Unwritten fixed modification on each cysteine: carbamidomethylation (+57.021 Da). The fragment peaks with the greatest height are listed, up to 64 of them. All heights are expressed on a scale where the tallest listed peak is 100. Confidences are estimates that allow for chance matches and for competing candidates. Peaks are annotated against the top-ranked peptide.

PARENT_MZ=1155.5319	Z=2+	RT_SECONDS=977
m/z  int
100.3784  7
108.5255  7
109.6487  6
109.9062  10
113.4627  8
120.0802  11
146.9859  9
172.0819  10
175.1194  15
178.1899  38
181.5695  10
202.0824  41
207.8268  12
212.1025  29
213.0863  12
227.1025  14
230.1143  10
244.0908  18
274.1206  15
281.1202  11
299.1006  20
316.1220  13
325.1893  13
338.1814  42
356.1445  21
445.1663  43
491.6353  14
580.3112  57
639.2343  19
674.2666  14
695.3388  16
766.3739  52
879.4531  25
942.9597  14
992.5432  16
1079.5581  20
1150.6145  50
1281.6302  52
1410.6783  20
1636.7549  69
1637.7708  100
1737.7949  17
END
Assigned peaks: 175.1194 (y1); 202.0824 (b2); 212.1025 (int(QT-H2O)); 227.1025 (int(PE)); 230.1143 (int(QT)); 244.0908 (int(NE)); 299.1006 (b3-NH3); 316.1220 (b3); 338.1814 (y2); 356.1445 (int(PEE)); 445.1663 (b4); 580.3112 (y4); 674.2666 (b6); 695.3388 (y5); 766.3739 (y6); 879.4531 (y7); 992.5432 (y8); 1079.5581 (y9); 1150.6145 (y10); 1281.6302 (y11); 1410.6783 (y12)
Putative peptide: NSNEQTPEEMASLIADLEYR (confident, 99%)
Modifications: none; Chemical formula: C96H152N26O38S; Calculated monoisotopic mass: 2309.0482 Da; Precursor error: +0.5 ppm; Intensity explained: 59%; Backbone bonds with an ion: 15 of 19

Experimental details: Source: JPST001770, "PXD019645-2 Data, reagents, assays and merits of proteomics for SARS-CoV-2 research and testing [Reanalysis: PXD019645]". enzyme=trypsin. Data acquired on Orbitrap Fusion Lumos.